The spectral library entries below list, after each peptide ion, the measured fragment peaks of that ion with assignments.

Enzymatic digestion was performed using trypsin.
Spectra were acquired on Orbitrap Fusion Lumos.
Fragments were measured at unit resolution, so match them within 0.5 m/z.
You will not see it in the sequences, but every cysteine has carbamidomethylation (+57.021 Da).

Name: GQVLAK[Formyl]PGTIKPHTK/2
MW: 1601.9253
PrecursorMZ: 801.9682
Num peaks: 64
129.06 14
175.29 10
185.36 9
186.07 64 b_2
202.27 13
212.24 11
228.17 8
235.18 23
244.12 8
248.28 11 y_2
255.98 13
257.06 12
258.08 10
284.13 10
285.15 62 b_3
294.16 12
299.21 9
311.22 9
317.23 13
328.26 10
341.30 13
342.10 15
356.25 14
369.36 15
370.40 16 a_4
384.45 10
388.35 13
398.38 12 b_4
399.41 11
423.16 10
424.18 17
426.33 8
428.32 10
441.32 23 a_5 or y_8++
446.30 16
454.53 9
458.94 17
464.32 14 y_4-H2O
467.28 35
469.41 21 b_5
481.69 14
482.41 42 y_4
483.21 8 y_4 M+1
486.29 16
495.36 10
497.38 14
557.62 13
566.32 8
567.34 23
580.28 14
602.40 13
610.63 16 y_5
637.67 10
731.34 9
769.58 8
784.19 9
785.50 13
789.46 7
793.24 24 precursor-H2O++
978.63 100 y_9
979.68 17 y_9 M+1
1134.81 23 y_10
1135.72 9 y_10 M+1
1205.74 40 y_11
Chance of being right: 90%